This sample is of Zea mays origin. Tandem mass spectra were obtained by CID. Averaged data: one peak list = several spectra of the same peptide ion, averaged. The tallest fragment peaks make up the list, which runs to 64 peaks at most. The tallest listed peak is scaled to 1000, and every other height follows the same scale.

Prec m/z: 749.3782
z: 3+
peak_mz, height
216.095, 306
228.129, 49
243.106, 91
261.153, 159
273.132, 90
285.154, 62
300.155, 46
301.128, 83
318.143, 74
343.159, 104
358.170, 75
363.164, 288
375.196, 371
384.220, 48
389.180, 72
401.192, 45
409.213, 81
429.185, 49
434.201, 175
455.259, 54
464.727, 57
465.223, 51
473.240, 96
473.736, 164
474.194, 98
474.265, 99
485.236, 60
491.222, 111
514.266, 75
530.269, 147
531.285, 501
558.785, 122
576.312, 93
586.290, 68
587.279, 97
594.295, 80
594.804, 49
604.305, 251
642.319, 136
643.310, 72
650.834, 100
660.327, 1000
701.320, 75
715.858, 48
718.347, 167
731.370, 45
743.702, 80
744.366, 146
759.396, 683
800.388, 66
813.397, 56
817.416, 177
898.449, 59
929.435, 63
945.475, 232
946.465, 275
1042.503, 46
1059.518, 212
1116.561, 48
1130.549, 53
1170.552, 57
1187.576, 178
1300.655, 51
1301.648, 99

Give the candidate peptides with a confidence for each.
TNFAGINVELGANWVEGVNGGK (prob. 0.99)

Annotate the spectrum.
261.153 (y3) | 375.196 (y4) | 474.265 (y5) | 531.285 (y6) | 660.327 (y7) | 759.396 (y8) | 945.475 (y9) | 473.240 (y9(2+)) | 1130.549 (y11) | 594.295 (y12(2+)) | 1300.655 (y13) | 650.834 (y13(2+)) | 216.095 (b2) | 363.164 (b3) | 434.201 (b4) | 491.222 (b5) | 604.305 (b6) | 718.347 (b7) | 817.416 (b8) | 946.465 (b9) | 1116.561 (b11) | 1301.648 (b13) | 358.170 (y4-17) | 642.319 (y7-18) | 464.727 (y9-17(2+)) | 813.397 (y16-17(2+)) | 898.449 (y18-17(2+)) | 474.194 (b5-17) | 586.290 (b6-18) | 587.279 (b6-17) | 701.320 (b7-17) | 800.388 (b8-17) | 929.435 (b9-17) | 576.312 (a6) | 743.702 (p-17(3+)) | 228.129 (int. IN) | 243.106 (int. GAN) | 273.132 (int. NW-28) | 285.154 (int. GIN) | 300.155 (int. ELG) | 301.128 (int. NW) | 343.159 (int. NVE) | 384.220 (int. GINV) | 429.185 (int. GANW) | 465.223 (y9-17(2+) iso1) | 594.804 (y12(2+) iso1)

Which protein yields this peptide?
Polyamine oxidase 1 (MPAO1, O64411), residues 75 to 96.